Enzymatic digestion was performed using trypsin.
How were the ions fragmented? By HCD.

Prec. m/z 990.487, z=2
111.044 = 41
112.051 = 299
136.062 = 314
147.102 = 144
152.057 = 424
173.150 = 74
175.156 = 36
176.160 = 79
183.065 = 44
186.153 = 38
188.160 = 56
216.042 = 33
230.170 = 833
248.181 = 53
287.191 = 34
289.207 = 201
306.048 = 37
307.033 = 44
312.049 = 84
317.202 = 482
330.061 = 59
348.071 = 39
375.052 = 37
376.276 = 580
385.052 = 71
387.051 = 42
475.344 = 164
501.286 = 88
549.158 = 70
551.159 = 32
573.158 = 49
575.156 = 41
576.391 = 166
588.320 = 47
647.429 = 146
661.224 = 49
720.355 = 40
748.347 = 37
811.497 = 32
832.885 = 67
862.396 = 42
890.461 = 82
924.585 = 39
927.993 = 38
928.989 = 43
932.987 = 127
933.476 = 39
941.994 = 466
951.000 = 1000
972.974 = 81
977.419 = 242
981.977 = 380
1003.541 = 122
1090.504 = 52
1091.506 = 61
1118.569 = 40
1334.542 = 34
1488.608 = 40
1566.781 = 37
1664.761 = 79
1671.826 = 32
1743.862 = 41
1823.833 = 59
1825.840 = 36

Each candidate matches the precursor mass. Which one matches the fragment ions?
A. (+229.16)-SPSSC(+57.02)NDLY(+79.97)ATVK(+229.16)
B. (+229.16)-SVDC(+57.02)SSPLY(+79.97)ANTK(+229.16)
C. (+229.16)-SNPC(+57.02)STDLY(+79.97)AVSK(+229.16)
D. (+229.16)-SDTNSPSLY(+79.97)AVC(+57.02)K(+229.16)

A fits best. Matched b and y ion counts: 14 for A, 2 for B, 2 for C and 2 for D.

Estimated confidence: 0.99
Fragment assignments: 376.276 -> y1 | 475.344 -> y2 | 576.391 -> y3 | 647.429 -> y4 | 890.461 -> y5 | 1003.541 -> y6 | 1118.569 -> y7 | 317.202 -> b1 | 501.286 -> b3 | 588.320 -> b4 | 748.347 -> b5 | 862.396 -> b6 | 977.419 -> b7 | 1090.504 -> b8 | 289.207 -> a1 | 720.355 -> a5 | 661.224 -> int. PSSC(+57.02)ND | 216.042 -> immonium Y(ph) | 230.170 -> intact tag | 1091.506 -> b8 iso1